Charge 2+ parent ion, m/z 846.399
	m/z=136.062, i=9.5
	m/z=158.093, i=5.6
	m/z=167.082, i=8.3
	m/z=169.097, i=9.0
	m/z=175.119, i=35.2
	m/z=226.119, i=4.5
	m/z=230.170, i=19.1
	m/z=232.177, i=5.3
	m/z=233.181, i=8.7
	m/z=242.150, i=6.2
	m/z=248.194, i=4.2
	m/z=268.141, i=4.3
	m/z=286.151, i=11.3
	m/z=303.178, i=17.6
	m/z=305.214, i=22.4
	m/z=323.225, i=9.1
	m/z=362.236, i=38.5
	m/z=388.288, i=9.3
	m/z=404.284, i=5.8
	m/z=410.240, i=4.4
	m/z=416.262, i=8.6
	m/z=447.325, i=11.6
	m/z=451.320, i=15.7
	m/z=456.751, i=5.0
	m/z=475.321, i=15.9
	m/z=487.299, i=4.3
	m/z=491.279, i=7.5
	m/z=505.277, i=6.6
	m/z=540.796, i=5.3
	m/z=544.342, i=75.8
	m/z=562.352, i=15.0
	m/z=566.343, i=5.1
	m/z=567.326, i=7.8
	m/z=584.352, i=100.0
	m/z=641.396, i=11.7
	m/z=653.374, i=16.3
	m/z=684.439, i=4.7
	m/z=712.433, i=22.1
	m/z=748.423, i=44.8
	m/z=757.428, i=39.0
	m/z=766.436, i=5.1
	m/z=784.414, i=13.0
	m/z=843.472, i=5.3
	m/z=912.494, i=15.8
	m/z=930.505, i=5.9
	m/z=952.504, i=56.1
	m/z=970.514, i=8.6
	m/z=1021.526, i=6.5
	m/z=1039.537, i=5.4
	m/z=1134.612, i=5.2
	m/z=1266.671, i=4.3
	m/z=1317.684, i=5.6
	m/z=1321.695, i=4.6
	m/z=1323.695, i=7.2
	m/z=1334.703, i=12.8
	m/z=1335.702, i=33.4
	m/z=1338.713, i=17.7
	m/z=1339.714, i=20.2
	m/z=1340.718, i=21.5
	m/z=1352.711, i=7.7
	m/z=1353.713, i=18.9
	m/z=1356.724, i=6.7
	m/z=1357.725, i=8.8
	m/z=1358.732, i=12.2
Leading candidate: (tmtpro)-GLS(ph)PAMS(ph)PALQR
Est. probability: 0.99
Other candidates: n/a
Elemental formula: C60[13C]7H117N17[15N]2O25P2S
Share of listed intensity explained: 51%
Backbone bonds with an ion: 7 of 11
From protein: Splicing factor ESS-2 homolog (Ess2, O70279)
Precursor neutral mass: 1690.783 Da
Annotation:
	m/z=136.062, i=9.5, ann=n/a
	m/z=158.093, i=5.6, ann=y1-NH3
	m/z=167.082, i=8.3, ann=n/a
	m/z=169.097, i=9.0, ann=int. PA
	m/z=175.119, i=35.2, ann=y1
	m/z=226.119, i=4.5, ann=n/a
	m/z=230.170, i=19.1, ann=n/a
	m/z=232.177, i=5.3, ann=n/a
	m/z=233.181, i=8.7, ann=n/a
	m/z=242.150, i=6.2, ann=int. LQ
	m/z=248.194, i=4.2, ann=n/a
	m/z=268.141, i=4.3, ann=n/a
	m/z=286.151, i=11.3, ann=y2-NH3
	m/z=303.178, i=17.6, ann=y2
	m/z=305.214, i=22.4, ann=intact tag
	m/z=323.225, i=9.1, ann=n/a
	m/z=362.236, i=38.5, ann=b1
	m/z=388.288, i=9.3, ann=n/a
	m/z=404.284, i=5.8, ann=n/a
	m/z=410.240, i=4.4, ann=int. PALQ
	m/z=416.262, i=8.6, ann=y3
	m/z=447.325, i=11.6, ann=a2
	m/z=451.320, i=15.7, ann=n/a
	m/z=456.751, i=5.0, ann=n/a
	m/z=475.321, i=15.9, ann=b2
	m/z=487.299, i=4.3, ann=y4
	m/z=491.279, i=7.5, ann=n/a
	m/z=505.277, i=6.6, ann=n/a
	m/z=540.796, i=5.3, ann=n/a
	m/z=544.342, i=75.8, ann=b3-H3PO4
	m/z=562.352, i=15.0, ann=n/a
	m/z=566.343, i=5.1, ann=n/a
	m/z=567.326, i=7.8, ann=y5-NH3
	m/z=584.352, i=100.0, ann=y5
	m/z=641.396, i=11.7, ann=b4-H3PO4
	m/z=653.374, i=16.3, ann=y6-H3PO4
	m/z=684.439, i=4.7, ann=n/a
	m/z=712.433, i=22.1, ann=b5-H3PO4
	m/z=748.423, i=44.8, ann=n/a
	m/z=757.428, i=39.0, ann=n/a
	m/z=766.436, i=5.1, ann=n/a
	m/z=784.414, i=13.0, ann=y7-H3PO4
	m/z=843.472, i=5.3, ann=b6-H3PO4
	m/z=912.494, i=15.8, ann=n/a
	m/z=930.505, i=5.9, ann=n/a
	m/z=952.504, i=56.1, ann=y9-H3PO4
	m/z=970.514, i=8.6, ann=n/a
	m/z=1021.526, i=6.5, ann=n/a
	m/z=1039.537, i=5.4, ann=n/a
	m/z=1134.612, i=5.2, ann=n/a
	m/z=1266.671, i=4.3, ann=n/a
	m/z=1317.684, i=5.6, ann=n/a
	m/z=1321.695, i=4.6, ann=n/a
	m/z=1323.695, i=7.2, ann=n/a
	m/z=1334.703, i=12.8, ann=n/a
	m/z=1335.702, i=33.4, ann=n/a
	m/z=1338.713, i=17.7, ann=n/a
	m/z=1339.714, i=20.2, ann=n/a
	m/z=1340.718, i=21.5, ann=n/a
	m/z=1352.711, i=7.7, ann=n/a
	m/z=1353.713, i=18.9, ann=n/a
	m/z=1356.724, i=6.7, ann=n/a
	m/z=1357.725, i=8.8, ann=n/a
	m/z=1358.732, i=12.2, ann=n/a

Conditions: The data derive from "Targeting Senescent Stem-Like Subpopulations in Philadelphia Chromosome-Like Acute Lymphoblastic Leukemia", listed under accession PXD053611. The material is from Mus musculus. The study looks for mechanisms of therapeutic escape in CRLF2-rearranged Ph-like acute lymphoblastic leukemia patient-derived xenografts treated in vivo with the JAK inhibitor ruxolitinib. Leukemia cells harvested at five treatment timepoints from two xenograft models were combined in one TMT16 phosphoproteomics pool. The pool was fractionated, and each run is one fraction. Sample details: run type: fraction series; material: leukemia cells from xenograft; health: CRLF2-rearranged Ph-like B-cell acute lymphoblastic leukemia; treatment: ruxolitinib in vivo; extract: TiO2 phosphopeptide enrichment; mixed channels: ruxolitinib 0, 3, 7, 28, 56 days in two xenograft models; fraction: 8. The peptides come from proteins digested with trypsin. The peptide ions were fragmented by HCD; the mass spectrometer was Q Exactive HF.